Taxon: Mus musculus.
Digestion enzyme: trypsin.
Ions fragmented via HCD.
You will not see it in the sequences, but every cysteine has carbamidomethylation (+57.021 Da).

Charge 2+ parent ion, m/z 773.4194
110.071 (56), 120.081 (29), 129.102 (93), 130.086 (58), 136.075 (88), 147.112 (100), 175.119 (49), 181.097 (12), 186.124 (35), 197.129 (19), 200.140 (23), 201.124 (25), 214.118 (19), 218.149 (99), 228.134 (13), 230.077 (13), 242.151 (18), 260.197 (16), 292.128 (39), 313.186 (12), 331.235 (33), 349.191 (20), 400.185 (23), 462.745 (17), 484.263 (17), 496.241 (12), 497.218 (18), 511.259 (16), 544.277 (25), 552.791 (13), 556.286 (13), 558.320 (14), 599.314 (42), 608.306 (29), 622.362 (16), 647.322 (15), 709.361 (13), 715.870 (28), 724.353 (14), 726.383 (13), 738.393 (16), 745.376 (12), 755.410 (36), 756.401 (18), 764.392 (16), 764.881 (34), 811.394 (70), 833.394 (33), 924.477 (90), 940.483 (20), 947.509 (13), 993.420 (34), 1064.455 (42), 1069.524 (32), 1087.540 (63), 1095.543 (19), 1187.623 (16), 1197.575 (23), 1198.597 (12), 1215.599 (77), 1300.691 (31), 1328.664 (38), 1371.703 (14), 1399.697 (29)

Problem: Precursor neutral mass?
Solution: 1544.824 Da; that is (m/z − 1.00728) times 2.

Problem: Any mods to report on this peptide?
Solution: No, none to report.

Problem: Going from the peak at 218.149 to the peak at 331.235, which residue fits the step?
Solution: The spacing comes out at 113.086. That corresponds to leucine or isoleucine (L/I), residue mass 113.084.

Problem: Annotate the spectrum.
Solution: 129.102 y1-H2O+ | 130.086 y1-NH3+ | 136.075 Y immonium | 147.112 y1+ | 200.140 y2-H2O+ | 201.124 y2-NH3+ | 218.149 y2+ | 242.151 int(QI) | 292.128 int(YQ) | 313.186 int(QIA) | 331.235 y3+ | 462.745 b8++ | 544.277 b9++ | 599.314 b5+ | 608.306 b10++ | 622.362 y5+ | 811.394 b7+ | 924.477 b8+ | 947.509 y8+ | 1069.524 b9-H2O+ | 1087.540 b9+ | 1197.575 b10-H2O+ | 1198.597 b10-NH3+ | 1215.599 b10+ | 1300.691 a11+ | 1328.664 b11+ | 1399.697 b12+

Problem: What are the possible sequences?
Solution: LAREEPDIYQIAK (prob. 0.99)
Probable second peptide in the scan: QFSHLIETTAQACGEYAHTR, 3+, precursor 774.03. Ions: 175.119 y1+ | 484.263 y4+ | 647.322 y5+ | 833.394 y7+ | 993.420 y8+ | 1064.455 y9+